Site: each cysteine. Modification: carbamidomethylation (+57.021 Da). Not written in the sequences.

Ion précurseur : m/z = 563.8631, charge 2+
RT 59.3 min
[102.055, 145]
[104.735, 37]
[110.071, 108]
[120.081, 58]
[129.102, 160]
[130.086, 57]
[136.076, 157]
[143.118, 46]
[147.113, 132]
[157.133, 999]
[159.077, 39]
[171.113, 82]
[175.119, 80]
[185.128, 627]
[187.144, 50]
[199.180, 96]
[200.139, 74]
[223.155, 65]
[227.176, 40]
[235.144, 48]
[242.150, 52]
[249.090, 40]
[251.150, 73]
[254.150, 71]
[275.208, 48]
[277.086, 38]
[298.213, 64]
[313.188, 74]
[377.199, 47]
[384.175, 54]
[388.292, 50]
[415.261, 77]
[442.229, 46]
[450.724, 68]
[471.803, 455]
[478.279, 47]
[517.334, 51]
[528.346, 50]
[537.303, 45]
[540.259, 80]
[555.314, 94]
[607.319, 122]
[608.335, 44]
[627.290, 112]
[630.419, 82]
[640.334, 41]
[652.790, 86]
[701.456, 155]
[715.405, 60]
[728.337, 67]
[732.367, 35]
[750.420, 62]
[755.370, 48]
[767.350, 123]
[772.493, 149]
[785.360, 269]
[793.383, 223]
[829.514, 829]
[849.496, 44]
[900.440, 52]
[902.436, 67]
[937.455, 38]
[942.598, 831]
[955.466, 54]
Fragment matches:
immonium E 102.055
y1-H2O 129.102
y1-NH3 130.086
int. LG-CO 143.118
y1 147.113
a2 157.133
int. LG 171.113
b2 185.128
int. IL-CO 199.180
int. IL 227.176
int. LGA 242.150
y2 275.208
b3 298.213
int. LGAA 313.188
y3 388.292
y8^2 415.261
y9^2 471.803
y4 517.334
y10^2 528.346
y5 630.419
y6 701.456
y7 772.493
y8 829.514
y9 942.598
Likeliest peptide: AILGAALELKK (99%)
Molecular formula: C52H95N13O14
Calculated monoisotopic mass: 1125.7121 Da
Explained intensity: 64%
Backbone bonds with an ion: 10 of 10
Order not shown by the fragments: none
Looks chimeric with: HILNEEGLGTSYMAR (3+, m/z 564.28): y1 175.119, b2 251.150, y3 377.199, b4 478.279, y4 540.259, b5 607.319, y5 627.290, y6 728.337, y7 785.360, b7 793.383, y9 955.466

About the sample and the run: Digestion enzyme: trypsin. Instrument: Orbitrap Exploris 480, HCD.